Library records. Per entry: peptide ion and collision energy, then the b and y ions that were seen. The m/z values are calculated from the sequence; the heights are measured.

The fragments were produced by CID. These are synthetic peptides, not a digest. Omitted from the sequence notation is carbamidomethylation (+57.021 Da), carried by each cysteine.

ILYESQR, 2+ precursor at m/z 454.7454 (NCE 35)
175.119 1 y1
227.175 30 b2
303.178 4 y2
341.661 27 y5++
390.210 8 y3
390.239 8 b3
398.203 7 y6++
519.252 11 y4
519.281 11 b4
606.313 2 b5
682.315 100 y5
734.372 1 b6
795.400 5 y6

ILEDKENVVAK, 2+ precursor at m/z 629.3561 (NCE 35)
218.150 16 y2
227.175 21 b2
300.174 1 b5++
317.218 11 y3
330.190 1 y6++
356.218 6 b3
394.237 6 y7++
416.287 5 y4
421.716 1 b7++
451.751 14 y8++
471.245 15 b4
471.251 15 b8++
516.272 45 y9++
520.785 1 b9++
530.330 15 y5
556.303 1 b10++
572.814 100 y10++
599.340 5 b5
659.372 33 y6
728.383 7 b6
787.467 32 y7
842.425 5 b7
902.494 48 y8
941.494 18 b8
1031.537 67 y9
1040.562 28 b9
1111.599 17 b10
1144.621 3 y10

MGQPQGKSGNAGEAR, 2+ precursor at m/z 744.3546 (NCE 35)
246.156 7 y2
317.128 3 b3
375.199 1 y3
414.181 1 b4
432.220 2 y4
436.208 1 b9++
445.228 1 y9++
473.739 1 y10++
493.230 1 b10++
503.257 3 y5
528.748 1 b11++
537.768 2 y11++
542.239 5 b5
586.294 100 y12++
599.261 3 b6
617.300 2 y6
621.780 1 b13++
650.324 2 y13++
657.299 1 b14++
674.322 10 y7
678.834 5 y14++
727.356 7 b7
761.354 29 y8
814.388 2 b8
871.409 1 b9
889.449 5 y9
946.470 22 y10
985.452 1 b10
1056.489 3 b11
1074.529 3 y11
1113.511 1 b12
1171.581 26 y12
1242.553 6 b13
1299.640 1 y13
1313.590 2 b14

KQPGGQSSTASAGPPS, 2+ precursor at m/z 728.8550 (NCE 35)
203.103 1 y2
257.161 7 b2
300.155 62 y3
354.214 1 b3
357.177 25 y4
411.235 1 b4
428.214 8 y5
436.217 1 b9++
468.257 1 b5
515.246 13 y6
515.252 13 b11++
550.770 1 b12++
579.281 7 b13++
586.283 7 y7
596.315 9 b6
627.807 19 b14++
676.334 15 b15++
683.347 7 b7
687.331 6 y8
770.379 7 b8
774.363 5 y9
861.395 8 y10
871.427 9 b9
942.464 27 b10
989.453 1 y11
1029.496 29 b11
1046.475 3 y12
1100.533 73 b12
1103.496 2 y13
1157.555 100 b13
1200.549 85 y14
1254.607 2 b14
1328.608 1 y15

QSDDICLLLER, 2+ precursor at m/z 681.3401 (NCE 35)
216.098 1 b2
304.162 30 y2
322.211 1 y5++
331.125 2 b3
402.226 1 y6++
417.246 86 y3
446.152 4 b4
458.768 1 y7++
516.281 2 y8++
530.330 54 y4
559.236 13 b5
617.311 3 y10++
643.414 33 y5
719.266 2 b6
803.444 100 y6
832.351 5 b7
916.528 17 y7
945.435 11 b8
1031.555 8 y8
1058.519 7 b9
1146.582 13 y9
1187.561 4 b10
1233.614 3 y10

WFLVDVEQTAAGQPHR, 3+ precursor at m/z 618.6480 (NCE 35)
175.119 1 y1
205.119 1 y3++
269.148 1 y4++
297.659 2 y5++
312.178 1 y2
333.178 3 y6++
334.155 12 b2
368.696 1 y7++
409.231 5 y3
419.220 2 y8++
447.239 7 b3
483.249 2 y9++
537.289 2 y4
546.307 4 b4
547.771 16 y10++
594.311 6 y5
597.305 17 y11++
654.818 19 y12++
661.334 1 b5
665.348 4 y6
704.352 34 y13++
736.385 2 y7
760.894 100 y14++
834.429 14 y15++
837.433 1 y8
840.412 2 b15++
889.445 1 b7
965.491 1 y9
1017.504 1 b8
1094.534 1 y10
1118.552 1 b9
1189.589 1 b10
1260.626 1 b11
1317.647 1 b12
1445.706 1 b13